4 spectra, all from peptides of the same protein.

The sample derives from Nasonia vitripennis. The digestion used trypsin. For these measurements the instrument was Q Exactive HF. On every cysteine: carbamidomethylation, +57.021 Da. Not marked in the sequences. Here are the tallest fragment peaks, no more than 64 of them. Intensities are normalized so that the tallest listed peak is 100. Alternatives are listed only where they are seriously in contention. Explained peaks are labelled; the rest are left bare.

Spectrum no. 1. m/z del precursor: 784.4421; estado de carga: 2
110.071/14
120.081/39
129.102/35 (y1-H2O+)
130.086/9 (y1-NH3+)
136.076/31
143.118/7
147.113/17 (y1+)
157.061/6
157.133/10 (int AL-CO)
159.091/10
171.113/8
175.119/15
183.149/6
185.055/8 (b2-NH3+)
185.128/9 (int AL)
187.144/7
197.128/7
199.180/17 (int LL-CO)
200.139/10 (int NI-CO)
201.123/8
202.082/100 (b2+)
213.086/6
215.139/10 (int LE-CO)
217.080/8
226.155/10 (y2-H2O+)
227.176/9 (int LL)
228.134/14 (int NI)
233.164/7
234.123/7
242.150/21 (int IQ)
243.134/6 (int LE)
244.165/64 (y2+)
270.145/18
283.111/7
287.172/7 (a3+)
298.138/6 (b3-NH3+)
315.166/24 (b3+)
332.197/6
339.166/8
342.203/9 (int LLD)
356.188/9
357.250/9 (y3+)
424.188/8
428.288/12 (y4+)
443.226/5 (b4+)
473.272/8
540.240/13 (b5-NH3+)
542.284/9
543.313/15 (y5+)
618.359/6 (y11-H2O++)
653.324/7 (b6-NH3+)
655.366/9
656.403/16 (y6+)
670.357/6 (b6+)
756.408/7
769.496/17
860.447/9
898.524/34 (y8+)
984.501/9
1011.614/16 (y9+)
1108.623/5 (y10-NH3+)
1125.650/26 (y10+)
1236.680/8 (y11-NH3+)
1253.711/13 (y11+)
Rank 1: SNIQNLELLDALPK
Assignment confidence: very strong
Competing matches: none in contention

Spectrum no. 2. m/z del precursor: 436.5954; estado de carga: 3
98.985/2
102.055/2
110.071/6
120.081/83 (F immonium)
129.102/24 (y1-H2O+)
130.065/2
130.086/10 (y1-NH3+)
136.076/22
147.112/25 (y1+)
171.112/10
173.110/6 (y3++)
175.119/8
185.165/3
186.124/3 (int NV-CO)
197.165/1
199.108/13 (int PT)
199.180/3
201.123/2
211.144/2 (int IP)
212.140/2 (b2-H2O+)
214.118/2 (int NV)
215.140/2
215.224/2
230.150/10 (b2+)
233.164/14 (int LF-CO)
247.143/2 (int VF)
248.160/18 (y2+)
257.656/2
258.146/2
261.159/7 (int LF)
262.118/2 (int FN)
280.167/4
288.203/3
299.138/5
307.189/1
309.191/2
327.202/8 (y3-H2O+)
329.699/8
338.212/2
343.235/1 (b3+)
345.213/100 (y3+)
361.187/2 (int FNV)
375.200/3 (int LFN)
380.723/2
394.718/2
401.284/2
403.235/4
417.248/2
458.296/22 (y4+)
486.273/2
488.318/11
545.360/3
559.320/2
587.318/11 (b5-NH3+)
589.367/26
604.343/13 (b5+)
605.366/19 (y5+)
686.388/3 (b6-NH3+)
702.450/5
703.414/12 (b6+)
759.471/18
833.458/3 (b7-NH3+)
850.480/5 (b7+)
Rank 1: TKLFNVFIPTK
Assignment confidence: very strong
Competing matches: none in contention
Likely also present: LGITSLIR (2+), giving b2+ 171.112; y1+ 175.119; y2+ 288.203; y3+ 401.284; y4+ 488.318; y5+ 589.367; y6+ 702.450; y7+ 759.471

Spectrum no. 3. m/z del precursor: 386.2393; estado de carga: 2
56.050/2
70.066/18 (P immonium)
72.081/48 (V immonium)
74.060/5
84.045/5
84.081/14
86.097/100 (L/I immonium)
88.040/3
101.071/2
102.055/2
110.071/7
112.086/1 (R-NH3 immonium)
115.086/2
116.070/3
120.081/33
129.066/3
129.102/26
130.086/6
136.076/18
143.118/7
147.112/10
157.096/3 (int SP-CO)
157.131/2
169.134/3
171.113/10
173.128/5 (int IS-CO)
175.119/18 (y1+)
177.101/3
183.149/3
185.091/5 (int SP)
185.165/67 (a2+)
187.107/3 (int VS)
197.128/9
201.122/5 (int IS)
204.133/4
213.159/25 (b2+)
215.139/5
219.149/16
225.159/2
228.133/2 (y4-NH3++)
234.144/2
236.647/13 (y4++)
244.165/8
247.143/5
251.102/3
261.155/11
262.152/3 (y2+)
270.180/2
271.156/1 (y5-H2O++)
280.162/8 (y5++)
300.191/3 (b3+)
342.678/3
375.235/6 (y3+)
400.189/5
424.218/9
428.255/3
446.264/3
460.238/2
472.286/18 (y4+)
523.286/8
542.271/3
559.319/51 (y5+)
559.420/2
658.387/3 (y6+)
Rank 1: LVSPISR
Assignment confidence: very strong
Competing matches: none in contention

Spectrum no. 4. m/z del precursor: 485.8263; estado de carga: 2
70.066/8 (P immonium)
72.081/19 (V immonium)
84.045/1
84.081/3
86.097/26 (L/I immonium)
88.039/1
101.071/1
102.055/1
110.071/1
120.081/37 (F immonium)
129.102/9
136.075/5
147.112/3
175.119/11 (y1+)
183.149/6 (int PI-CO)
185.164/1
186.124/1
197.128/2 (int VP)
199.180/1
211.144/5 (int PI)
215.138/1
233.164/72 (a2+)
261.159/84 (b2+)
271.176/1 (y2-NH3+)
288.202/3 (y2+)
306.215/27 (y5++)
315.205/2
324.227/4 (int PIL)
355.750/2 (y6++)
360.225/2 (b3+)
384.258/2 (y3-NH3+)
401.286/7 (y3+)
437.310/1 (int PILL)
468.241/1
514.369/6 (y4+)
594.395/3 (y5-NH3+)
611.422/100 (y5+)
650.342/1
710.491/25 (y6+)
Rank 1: FLVPILLR
Assignment confidence: very strong
Competing matches: none in contention

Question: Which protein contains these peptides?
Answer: Vitellogenin domain-containing protein (A0A7M7G6M5).

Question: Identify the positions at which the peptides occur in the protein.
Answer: FLVPILLR (536-543), SNIQNLELLDALPK (633-646), TKLFNVFIPTK (877-887), LVSPISR (1249-1255).

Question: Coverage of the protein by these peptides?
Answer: A total of 40 of 1448 residues (3%).